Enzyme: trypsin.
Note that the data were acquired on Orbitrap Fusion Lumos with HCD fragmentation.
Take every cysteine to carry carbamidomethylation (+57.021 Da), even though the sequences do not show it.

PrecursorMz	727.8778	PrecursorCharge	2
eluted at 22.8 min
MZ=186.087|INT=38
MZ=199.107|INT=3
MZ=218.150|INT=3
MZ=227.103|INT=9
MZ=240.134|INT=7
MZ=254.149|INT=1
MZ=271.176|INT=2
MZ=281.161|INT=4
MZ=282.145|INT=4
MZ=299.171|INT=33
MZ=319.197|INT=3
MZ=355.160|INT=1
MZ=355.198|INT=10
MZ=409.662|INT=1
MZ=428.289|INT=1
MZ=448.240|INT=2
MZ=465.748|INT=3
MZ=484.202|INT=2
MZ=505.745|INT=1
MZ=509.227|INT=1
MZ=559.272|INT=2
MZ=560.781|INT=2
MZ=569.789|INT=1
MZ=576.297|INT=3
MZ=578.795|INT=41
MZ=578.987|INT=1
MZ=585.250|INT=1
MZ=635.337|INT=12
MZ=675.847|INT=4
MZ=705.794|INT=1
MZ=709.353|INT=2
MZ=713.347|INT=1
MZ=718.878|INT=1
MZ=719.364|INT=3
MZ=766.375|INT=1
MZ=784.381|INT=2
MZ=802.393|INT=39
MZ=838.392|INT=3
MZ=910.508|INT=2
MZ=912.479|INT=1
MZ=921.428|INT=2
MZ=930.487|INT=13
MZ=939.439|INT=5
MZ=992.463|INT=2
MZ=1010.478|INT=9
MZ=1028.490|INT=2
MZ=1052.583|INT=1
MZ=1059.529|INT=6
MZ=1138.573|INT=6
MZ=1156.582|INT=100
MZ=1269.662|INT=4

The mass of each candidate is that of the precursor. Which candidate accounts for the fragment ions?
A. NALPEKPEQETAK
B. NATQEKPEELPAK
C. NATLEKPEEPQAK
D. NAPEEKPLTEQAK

Select A (NALPEKPEQETAK). Matches among the b and y ions: 14 for A, 5 for B, 4 for C and 6 for D.

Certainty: near certain, 99%
Peak annotations: 218.150 (y2), 319.197 (y3), 448.240 (y4), 576.297 (y5), 802.393 (y7), 930.487 (y8), 465.748 (y8++), 1059.529 (y9), 1156.582 (y10), 578.795 (y10++), 1269.662 (y11), 635.337 (y11++), 186.087 (b2), 299.171 (b3), 559.272 (y5-NH3), 784.381 (y7-H2O), 912.479 (y8-H2O), 1138.573 (y10-H2O), 569.789 (y10-H2O++), 281.161 (b3-H2O), 282.145 (b3-NH3), 271.176 (a3), 718.878 (prec-H2O++), 719.364 (prec-NH3++), 199.107 (int PE-CO), 227.103 (int PE), 355.160 (int PEQ), 355.198 (int PEK), 484.202 (int PEQE), 585.250 (int PEQET), 709.353 (int PEKPEQ)